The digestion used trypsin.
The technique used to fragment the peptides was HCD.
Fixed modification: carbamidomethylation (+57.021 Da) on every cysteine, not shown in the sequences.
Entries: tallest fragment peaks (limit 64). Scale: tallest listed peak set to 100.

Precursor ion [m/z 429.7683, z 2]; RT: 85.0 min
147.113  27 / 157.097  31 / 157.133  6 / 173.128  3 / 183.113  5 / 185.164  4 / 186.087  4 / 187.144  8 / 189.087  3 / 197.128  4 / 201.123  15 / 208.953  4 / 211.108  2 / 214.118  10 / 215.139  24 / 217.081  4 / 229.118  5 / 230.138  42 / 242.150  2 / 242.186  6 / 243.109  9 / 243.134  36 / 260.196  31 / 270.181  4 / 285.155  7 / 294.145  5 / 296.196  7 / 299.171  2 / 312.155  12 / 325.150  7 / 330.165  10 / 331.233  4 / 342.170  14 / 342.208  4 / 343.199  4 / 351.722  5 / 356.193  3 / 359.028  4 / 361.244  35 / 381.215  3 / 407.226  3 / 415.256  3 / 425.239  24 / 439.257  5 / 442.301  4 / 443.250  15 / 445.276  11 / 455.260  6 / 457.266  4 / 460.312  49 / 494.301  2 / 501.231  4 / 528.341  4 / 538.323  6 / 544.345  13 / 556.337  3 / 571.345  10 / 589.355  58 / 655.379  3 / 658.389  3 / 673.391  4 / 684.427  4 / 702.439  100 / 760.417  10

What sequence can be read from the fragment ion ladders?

Neutral mass 857.522 Da (precursor m/z 429.7683, 2+).

y fragments, read from the C-terminus, starting with one water and one proton (19.018):
y1 147.113: +128.095 = K
y2 260.196: +113.083 = L/I
y3 361.244: +101.048 = T
y4 460.312: +99.068 = V
y5 589.355: +129.043 = E
y6 702.439: +113.084 = L/I
Difference between MH+ and the last y ion: 156.09 = tentatively R, or G + V, order unknown

b series, read from the N-terminus, starting from a proton (1.007):
b(n) 157.097: +156.090 = tentatively R, or G + V, order unknown
b(n) 270.181: +113.084 = L/I

That gives {156.090}LEVTLK; these steps do not settle the rest. Read L as L or I.

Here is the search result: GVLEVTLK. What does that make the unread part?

GV accounts for the 156.090 gap (calc. 156.090).
The whole peptide comes to 857.522 Da, against 857.522 measured.

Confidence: 99%
Annotated peaks: 147.113 (y1+), 157.097 (b2+), 173.128 (int(VT-CO)), 183.113 (int(VT-H2O)), 187.144 (int(TL-CO)), 197.128 (int(TL-H2O)), 201.123 (int(VT)), 211.108 (int(EV-H2O)), 215.139 (int(TL)), 229.118 (int(EV)), 242.186 (a3+), 243.134 (int(LE)), 260.196 (y2+), 270.181 (b3+), 312.155 (int(EVT-H2O)), 330.165 (int(EVT)), 351.722 (y6++), 361.244 (y3+), 381.215 (b4-H2O+), 442.301 (y4-H2O+), 443.250 (int(LEVT)), 460.312 (y4+), 571.345 (y5-H2O+), 589.355 (y5+), 684.427 (y6-H2O+), 702.439 (y6+)